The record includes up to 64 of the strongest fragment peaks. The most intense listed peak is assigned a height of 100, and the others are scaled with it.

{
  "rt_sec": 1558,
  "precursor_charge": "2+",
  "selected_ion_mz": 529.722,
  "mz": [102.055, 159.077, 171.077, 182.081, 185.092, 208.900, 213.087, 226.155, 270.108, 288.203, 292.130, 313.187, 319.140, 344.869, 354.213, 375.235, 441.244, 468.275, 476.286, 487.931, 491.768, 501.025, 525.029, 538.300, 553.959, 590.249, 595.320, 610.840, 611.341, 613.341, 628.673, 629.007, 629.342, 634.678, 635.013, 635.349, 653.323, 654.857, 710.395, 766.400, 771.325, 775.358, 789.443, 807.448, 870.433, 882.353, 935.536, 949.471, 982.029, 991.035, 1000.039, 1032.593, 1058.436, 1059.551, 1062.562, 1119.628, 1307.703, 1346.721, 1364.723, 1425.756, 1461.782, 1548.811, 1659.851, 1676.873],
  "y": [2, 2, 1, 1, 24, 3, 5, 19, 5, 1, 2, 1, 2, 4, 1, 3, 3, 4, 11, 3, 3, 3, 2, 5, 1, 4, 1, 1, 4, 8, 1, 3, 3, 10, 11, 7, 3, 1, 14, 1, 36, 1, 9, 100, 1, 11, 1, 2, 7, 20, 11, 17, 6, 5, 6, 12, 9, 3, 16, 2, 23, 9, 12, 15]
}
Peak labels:
  102.055 imm E
  159.077 b2
  182.081 y1
  270.108 b3-H2O
  319.140 y2
  771.325 y6
  882.353 y7-H2O
  1058.436 precursor
Rank 1: GTEPSHMHY
Match probability: 0.90
PTMs: none
Chemical formula: C45H63N13O15S
Share of listed intensity explained: 12%
From protein: Galactocerebrosidase (GALC, P54803)
Protein positions: 111-119
Order taken from the database: G1-T2, P4-M7

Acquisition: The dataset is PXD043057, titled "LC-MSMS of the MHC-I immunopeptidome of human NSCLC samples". The biological material was derived from Homo sapiens. Sample conditions: material: lung tumor tissue; clinical group: non-small cell lung carcinoma; extract: MHC class I immunoprecipitation (W6/32), eluted peptides. No protease was used to prepare these peptides. MS/MS acquired on orbitrap.